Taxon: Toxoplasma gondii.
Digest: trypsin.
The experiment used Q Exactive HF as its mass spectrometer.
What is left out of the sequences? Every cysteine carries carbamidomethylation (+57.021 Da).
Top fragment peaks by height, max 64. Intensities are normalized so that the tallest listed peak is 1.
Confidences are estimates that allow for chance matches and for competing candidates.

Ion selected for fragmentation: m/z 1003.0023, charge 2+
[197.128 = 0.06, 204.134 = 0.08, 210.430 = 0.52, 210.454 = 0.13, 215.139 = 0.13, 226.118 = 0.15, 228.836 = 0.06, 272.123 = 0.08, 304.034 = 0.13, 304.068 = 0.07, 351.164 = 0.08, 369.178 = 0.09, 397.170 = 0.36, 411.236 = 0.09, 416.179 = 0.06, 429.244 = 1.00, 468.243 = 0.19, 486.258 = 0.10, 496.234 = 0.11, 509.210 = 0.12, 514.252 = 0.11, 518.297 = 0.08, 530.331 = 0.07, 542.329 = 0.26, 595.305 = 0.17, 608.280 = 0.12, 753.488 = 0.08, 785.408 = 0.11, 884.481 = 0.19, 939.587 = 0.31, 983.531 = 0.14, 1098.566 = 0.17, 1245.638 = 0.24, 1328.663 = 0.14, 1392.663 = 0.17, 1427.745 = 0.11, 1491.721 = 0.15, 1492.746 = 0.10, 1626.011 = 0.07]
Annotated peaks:
204.134: y2
215.139: a2
226.118: internal PQ
272.123: internal GDV
397.170: b4-H2O
411.236: y4-H2O
429.244: y4
496.234: b5-H2O
514.252: b5
542.329: y5
595.305: b6-H2O
785.408: y7
884.481: y8
1098.566: y10
1245.638: y11
1392.663: y12
1427.745: y13-CH4SO
Candidate: ELGDVVM[Oxidation]FDVVQDLPQGK
Estimated confidence: 99%
Formula: C88H141N21O30S | Mass error: +1.3 ppm | From protein: L-lactate dehydrogenase (MDH, A0A125YSM5) | Precursor neutral mass: 2003.990 Da